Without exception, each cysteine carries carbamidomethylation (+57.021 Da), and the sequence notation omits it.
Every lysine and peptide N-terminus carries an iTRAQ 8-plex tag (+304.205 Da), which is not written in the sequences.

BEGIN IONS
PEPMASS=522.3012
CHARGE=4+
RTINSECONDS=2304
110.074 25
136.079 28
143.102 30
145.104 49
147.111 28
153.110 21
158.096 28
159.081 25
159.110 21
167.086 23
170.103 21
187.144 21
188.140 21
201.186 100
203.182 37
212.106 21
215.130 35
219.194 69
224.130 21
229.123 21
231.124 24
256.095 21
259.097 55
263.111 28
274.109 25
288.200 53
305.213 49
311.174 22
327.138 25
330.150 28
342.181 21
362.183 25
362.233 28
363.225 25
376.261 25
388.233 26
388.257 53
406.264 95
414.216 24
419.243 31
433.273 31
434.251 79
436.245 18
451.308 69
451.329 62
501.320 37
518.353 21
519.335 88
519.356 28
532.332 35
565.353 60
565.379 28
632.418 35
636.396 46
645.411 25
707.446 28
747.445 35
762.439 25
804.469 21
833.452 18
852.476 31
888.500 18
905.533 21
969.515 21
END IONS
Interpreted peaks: y1 at 451.308; y2 at 565.353; y3 at 636.396; y4 at 707.446; y6 at 969.515; b1 at 406.264; b2 at 519.335; b3 at 632.418; b4 at 747.445; b5 at 804.469; b6 at 905.533; b2-H2O at 501.320
Putative peptide: TILDGTLVFDAANK
Reliability: 99%
Lower-ranked matches: none
Modified residues: only the fixed ones; Calculated mass: 2085.1931 Da; Mass error: -8.3 ppm; Backbone bonds with an ion: 11 of 13; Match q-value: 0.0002; From protein: Uncharacterized protein (Ahy_B06g086102, A0A444YWP8); Observed mass: 2085.176 Da; Order taken from the database: L7-V8, F9-D10

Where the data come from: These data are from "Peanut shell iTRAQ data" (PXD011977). The sample is from Arachis hypogaea. The sample: run type: fraction series; material: shell; extract: high-pH reversed-phase peptide fraction; itraq channels: mixed treatment conditions. The proteins underwent trypsin digestion. The mass spectrometer was TripleTOF 5600.